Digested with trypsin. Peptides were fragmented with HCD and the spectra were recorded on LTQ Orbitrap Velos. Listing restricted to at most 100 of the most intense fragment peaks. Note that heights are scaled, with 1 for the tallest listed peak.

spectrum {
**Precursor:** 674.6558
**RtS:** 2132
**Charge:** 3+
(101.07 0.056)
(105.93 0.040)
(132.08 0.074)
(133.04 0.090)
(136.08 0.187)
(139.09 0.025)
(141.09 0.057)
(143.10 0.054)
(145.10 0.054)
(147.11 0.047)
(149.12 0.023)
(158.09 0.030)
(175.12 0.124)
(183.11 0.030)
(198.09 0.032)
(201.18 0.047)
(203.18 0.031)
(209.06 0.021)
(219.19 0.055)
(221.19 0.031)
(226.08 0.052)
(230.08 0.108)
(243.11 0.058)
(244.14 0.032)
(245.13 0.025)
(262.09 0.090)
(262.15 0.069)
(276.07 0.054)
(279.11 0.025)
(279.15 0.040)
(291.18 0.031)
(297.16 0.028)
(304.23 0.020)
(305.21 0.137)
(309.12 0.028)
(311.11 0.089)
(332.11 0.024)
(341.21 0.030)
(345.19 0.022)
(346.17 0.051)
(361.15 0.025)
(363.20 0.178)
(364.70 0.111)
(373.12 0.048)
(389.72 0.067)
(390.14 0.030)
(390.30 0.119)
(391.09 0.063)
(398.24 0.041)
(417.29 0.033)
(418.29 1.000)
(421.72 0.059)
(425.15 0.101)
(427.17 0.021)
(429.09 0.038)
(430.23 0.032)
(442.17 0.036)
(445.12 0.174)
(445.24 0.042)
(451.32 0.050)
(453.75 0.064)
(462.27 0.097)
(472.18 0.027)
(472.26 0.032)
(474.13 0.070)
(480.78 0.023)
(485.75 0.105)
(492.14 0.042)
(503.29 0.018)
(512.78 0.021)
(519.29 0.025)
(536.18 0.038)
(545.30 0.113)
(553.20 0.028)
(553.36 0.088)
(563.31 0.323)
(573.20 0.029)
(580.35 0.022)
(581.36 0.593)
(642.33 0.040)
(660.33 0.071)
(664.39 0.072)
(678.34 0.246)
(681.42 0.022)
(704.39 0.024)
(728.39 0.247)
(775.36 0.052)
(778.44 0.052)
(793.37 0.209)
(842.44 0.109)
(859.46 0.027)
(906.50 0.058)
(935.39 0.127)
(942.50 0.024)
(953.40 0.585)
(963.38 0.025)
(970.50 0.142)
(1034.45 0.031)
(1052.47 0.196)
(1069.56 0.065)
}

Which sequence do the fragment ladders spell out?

A precursor at m/z 674.6558 with charge 3+ means a neutral mass of 2020.946 Da.

y series, read from the C-terminus, beginning at water plus a proton (19.018):
y1 175.12: +156.10 = R
y2 262.15: +87.03 = S
y3 363.20: +101.05 = T
y4 462.27: +99.07 = V
y5 563.31: +101.04 = T
y6 678.34: +115.03 = D
y7 793.37: +115.03 = D
y8 953.40: +160.03 = C(+57.02)
y9 1052.47: +99.07 = V
From the last y ion to the intact peptide (MH+): 969.48 = an open gap

b series, reading in from the N-terminus, initial value a proton (1.007):
b1 418.29: +417.28 = L/I with the terminal +304.21
b2 581.36: +163.07 = Y
b3 728.39: +147.03 = M(+15.99)
b4 842.44: +114.05 = N
b5 970.50: +128.06 = Q
b6 1069.56: +99.06 = V

Match: (itraq8)-IYM(ox)NQVC(cam)DDTVTSR, calculated mass 2020.950 Da. Telling L from I takes more than these masses.

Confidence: high, 99%
Assignments: 101.07 = immonium Q, 133.04 = immonium C(cam), 136.08 = immonium Y, 158.09 = y1-17, 175.12 = y1, 243.11 = int NQ, 244.14 = y2-18, 245.13 = y2-17, 262.09 = int M(ox)N, 262.15 = y2, 276.07 = int C(cam)D, 305.21 = tag ion, 311.11 = int YM(ox), 332.11 = int DDT, 345.19 = y3-18, 346.17 = y3-17, 363.20 = y3, 390.14 = int M(ox)NQ, 390.30 = a1, 391.09 = int C(cam)DD, 418.29 = b1, 425.15 = int YM(ox)N, 445.24 = y4-17, 462.27 = y4, 492.14 = int C(cam)DDT, 545.30 = y5-18, 553.20 = int YM(ox)NQ, 553.36 = a2, 563.31 = y5, 581.36 = b2, 660.33 = y6-18, 664.39 = b3-64, 678.34 = y6, 728.39 = b3, 775.36 = y7-18, 778.44 = b4-64, 793.37 = y7, 842.44 = b4, 906.50 = b5-64, 935.39 = y8-18, 942.50 = a5, 953.40 = y8, 970.50 = b5, 1034.45 = y9-18, 1052.47 = y9, 1069.56 = b6